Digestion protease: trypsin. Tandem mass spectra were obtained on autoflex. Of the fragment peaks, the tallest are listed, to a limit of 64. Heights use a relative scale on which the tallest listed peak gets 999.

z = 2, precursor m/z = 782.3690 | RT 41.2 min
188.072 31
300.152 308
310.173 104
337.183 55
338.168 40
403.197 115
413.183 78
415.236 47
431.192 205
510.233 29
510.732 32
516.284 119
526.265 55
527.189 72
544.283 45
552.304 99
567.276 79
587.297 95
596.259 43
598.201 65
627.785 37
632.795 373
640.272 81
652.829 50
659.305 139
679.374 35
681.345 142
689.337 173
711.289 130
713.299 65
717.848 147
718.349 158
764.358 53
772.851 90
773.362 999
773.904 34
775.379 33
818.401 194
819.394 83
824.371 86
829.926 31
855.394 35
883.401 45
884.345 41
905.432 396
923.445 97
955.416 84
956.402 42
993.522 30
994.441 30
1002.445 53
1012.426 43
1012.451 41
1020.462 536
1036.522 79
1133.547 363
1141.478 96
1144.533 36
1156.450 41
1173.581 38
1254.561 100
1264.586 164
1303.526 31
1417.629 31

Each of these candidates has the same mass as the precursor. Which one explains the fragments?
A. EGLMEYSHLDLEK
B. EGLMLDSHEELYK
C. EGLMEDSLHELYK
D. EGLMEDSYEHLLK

EGLMLDSHEELYK, candidate B.

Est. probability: 99%
Peak assignments:
310.173	y2+
552.304	y4+
681.345	y5+
818.401	y6+
905.432	y7+
1020.462	y8+
510.732	y8++
1133.547	y9+
567.276	y9++
1264.586	y10+
632.795	y10++
689.337	y11++
717.848	y12++
300.152	b3+
431.192	b4+
544.283	b5+
659.305	b6+
883.401	b8+
1012.451	b9+
1141.478	b10+
1254.561	b11+
627.785	b11++
1417.629	b12+
1002.445	y8-H2O+
413.183	b4-H2O+
526.265	b5-H2O+
994.441	b9-H2O+
403.197	a4+
516.284	a5+
855.394	a8+
773.362	prec-H2O++
415.236	int GLML
718.349	y12++ iso1
Probably co-isolated: EEMHLEDSANFIK (2+, m/z 781.86): b4+ 527.189, b5+ 640.272, y6+ 679.374, b7+ 884.345, y8+ 923.445, y9+ 1036.522, b10+ 1156.450, y10+ 1173.581, b11+ 1303.526